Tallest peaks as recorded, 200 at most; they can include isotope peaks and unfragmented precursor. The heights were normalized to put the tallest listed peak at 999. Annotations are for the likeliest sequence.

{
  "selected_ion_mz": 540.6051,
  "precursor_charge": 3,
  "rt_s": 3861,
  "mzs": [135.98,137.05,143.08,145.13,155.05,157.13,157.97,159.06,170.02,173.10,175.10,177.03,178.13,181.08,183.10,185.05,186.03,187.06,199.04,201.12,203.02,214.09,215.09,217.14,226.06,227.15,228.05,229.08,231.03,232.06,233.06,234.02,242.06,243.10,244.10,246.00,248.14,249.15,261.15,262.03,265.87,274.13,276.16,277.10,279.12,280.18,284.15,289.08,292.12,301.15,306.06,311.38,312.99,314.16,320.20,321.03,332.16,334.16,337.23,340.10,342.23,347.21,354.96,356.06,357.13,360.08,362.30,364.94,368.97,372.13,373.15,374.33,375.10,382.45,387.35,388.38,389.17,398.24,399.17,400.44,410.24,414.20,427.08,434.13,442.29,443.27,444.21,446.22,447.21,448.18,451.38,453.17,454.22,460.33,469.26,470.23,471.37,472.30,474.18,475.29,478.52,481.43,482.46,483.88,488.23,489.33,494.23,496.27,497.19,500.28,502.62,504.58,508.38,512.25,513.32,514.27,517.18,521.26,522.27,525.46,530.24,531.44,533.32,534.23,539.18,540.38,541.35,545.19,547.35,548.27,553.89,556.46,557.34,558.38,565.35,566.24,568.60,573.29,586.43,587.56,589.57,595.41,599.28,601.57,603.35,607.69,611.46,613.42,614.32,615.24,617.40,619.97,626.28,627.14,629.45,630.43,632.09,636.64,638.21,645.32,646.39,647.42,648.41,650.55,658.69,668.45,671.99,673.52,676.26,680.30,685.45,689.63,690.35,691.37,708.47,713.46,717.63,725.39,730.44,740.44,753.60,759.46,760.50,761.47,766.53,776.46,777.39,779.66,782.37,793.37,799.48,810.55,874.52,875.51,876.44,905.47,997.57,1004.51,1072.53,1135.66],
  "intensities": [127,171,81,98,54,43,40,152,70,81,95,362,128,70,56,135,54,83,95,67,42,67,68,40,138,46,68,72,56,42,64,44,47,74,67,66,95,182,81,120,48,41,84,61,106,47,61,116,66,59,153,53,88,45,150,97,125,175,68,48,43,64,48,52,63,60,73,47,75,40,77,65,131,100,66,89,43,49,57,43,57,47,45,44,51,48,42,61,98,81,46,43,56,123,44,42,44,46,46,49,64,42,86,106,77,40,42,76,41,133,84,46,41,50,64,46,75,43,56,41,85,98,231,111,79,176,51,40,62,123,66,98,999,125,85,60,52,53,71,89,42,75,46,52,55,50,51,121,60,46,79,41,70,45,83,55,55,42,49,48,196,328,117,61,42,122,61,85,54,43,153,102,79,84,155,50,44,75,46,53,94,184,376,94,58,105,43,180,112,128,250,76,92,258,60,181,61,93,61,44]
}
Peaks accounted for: y1 185.05, y2 332.16, b2 334.16, b3 447.21, y3 460.33, b4 548.27, y4 557.34, y4+i 558.38, y9^2 587.56, y5 685.45, b5 or y11-H2O^2 708.47, y6 799.48, y8 1072.53
Candidate sequences:
#1 WFLTC[+57.0215]INQPQFR[+10.0083], probability 0.99
Elemental formula: C69[13C]6H108N16[15N]4O18S | Explained intensity: 15% | Backbone bonds with an ion: 9 of 11 | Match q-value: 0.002 | Protein match: Elongation factor 1-gamma (EEF1G, P26641) | Location: 190-201 | Taxon: Homo sapiens | Measured neutral mass: 1618.793 Da | Order not fixed by the main ion series: W1-F2, C5-I6

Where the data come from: The specimen is from Homo sapiens. Recorded for this sample: strain: HEK293 Flp-In T-REx; material: whole cell lysate; medium: SILAC DMEM high glucose with 10% dialyzed FBS; time: 72 h after siRNA transfection; silac mix: TRABD siRNA versus non-targeting siRNA. Protein digestion was performed with trypsin. How were the spectra acquired? On Orbitrap Ascend, using HCD. MS2 resolution: low (0.5 m/z tolerance).